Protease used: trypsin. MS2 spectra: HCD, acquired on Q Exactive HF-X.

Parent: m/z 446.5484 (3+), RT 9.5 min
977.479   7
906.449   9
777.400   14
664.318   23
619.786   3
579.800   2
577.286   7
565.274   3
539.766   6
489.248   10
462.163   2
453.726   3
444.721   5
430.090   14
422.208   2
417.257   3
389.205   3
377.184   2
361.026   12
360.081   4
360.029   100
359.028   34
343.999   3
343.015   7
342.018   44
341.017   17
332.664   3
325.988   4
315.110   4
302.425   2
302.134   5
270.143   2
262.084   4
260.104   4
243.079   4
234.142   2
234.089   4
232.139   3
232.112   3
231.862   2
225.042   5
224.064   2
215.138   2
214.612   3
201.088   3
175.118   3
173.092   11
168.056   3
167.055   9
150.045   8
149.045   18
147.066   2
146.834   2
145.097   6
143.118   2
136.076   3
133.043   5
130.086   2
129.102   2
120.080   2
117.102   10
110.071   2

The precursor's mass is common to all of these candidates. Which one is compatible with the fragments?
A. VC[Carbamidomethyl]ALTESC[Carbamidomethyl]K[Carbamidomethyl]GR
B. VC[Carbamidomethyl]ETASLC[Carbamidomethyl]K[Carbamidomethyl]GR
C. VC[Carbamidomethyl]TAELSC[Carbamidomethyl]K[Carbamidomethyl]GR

C, that is, VC[Carbamidomethyl]TAELSC[Carbamidomethyl]K[Carbamidomethyl]GR.

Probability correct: 90%
Annotation: 175.118 [y1]; 232.139 [y2]; 417.257 [y3]; 577.286 [y4]; 664.318 [y5]; 332.664 [y5++]; 777.400 [y6]; 389.205 [y6++]; 906.449 [y7]; 453.726 [y7++]; 977.479 [y8]; 489.248 [y8++]; 539.766 [y9++]; 619.786 [y10++]; 260.104 [b2]; 444.721 [y7-H2O++]; 232.112 [a2]; 302.134 [internal TAE]; 462.163 [internal C[Carbamidomethyl]TAE]; 133.043 [imm(C(cam))]